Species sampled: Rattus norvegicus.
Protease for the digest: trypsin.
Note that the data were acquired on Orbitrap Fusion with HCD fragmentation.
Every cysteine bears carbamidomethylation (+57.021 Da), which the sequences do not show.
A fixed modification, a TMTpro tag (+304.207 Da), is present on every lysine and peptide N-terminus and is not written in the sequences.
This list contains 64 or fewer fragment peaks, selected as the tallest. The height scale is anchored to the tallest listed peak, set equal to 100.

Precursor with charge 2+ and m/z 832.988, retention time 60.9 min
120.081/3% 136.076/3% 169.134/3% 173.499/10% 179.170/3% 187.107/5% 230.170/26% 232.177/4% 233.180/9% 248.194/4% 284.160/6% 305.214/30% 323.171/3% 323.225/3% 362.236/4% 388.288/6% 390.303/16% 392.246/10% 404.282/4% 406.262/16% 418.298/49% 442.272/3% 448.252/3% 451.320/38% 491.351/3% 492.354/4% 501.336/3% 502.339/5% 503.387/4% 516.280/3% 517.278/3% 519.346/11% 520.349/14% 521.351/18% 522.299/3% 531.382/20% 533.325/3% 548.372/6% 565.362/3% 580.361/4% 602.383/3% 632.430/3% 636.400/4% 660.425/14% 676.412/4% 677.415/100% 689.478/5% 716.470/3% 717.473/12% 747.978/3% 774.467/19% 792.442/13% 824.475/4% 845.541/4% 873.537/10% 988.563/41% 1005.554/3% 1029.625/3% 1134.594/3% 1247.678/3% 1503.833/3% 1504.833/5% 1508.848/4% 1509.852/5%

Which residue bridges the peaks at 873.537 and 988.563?
The difference is 115.026, which corresponds to aspartate (D), residue mass 115.027.

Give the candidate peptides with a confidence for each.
{"LIENVDPEK": 0.99}

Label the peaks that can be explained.
  451.32 y1
  580.36 y2
  677.42 y3
  792.44 y4
  1005.55 y6
  1134.59 y7
  1247.68 y8
  418.30 b1
  531.38 b2
  660.43 b3
  774.47 b4
  873.54 b5
  988.56 b6
  390.30 a1
  503.39 a2
  632.43 a3
  845.54 a5
  824.48 precursor-17^2
  305.21 whole tag

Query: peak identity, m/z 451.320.
It is y1 at m/z 451.320: the last residue (K), charge 1+.

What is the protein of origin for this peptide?
Gamma-soluble NSF attachment protein (Napg, A6IXL2), residues 124 to 132; number of other genes with the same peptide: 1.

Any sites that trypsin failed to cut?
Zero missed sites.